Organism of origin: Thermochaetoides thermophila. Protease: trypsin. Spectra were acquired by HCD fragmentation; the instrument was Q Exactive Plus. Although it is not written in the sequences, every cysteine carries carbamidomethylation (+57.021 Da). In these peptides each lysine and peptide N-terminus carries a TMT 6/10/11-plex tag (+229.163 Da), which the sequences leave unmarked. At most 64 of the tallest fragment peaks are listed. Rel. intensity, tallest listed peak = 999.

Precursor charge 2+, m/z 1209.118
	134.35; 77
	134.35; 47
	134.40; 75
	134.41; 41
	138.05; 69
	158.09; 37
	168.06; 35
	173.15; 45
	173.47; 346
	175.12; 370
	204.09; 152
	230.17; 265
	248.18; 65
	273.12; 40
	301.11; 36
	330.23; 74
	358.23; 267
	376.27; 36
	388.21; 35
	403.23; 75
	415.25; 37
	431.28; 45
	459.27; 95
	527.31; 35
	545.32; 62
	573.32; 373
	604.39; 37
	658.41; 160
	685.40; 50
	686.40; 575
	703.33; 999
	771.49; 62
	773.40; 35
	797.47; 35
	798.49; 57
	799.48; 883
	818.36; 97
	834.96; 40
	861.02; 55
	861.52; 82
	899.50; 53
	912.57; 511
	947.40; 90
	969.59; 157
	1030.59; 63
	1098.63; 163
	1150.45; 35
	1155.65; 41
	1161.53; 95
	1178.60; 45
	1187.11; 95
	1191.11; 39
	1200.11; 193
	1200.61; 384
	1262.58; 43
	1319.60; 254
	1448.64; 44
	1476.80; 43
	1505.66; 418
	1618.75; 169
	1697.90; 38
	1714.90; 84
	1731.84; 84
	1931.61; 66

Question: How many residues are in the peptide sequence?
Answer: 20 residues long.

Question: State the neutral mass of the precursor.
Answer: Subtract 1.00728 from the m/z and multiply the result by 2: 2416.221 Da.

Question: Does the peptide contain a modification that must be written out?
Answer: Yes, list deamidation on N14.

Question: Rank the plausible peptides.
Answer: QTNLLIGEGTTIEN(deam)GNELDR - almost certain, 99%

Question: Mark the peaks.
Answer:
- 158.09: y1-NH3
- 175.12: y1
- 230.17: cleaved tag
- 273.12: y2-NH3
- 301.11: int GNE
- 330.23: a1
- 358.23: b1
- 403.23: y3
- 431.28: a2
- 459.27: b2
- 545.32: a3
- 573.32: b3
- 658.41: a4
- 686.40: b4
- 703.33: y6
- 771.49: a5
- 799.48: b5
- 818.36: y7
- 912.57: b6
- 947.40: y8
- 969.59: b7
- 1098.63: b8
- 1155.65: b9
- 1161.53: y10
- 1200.11: prec-H2O²⁺
- 1200.61: prec-NH3²⁺
- 1262.58: y11
- 1319.60: y12
- 1448.64: y13
- 1505.66: y14
- 1618.75: y15
- 1714.90: b14
- 1731.84: y16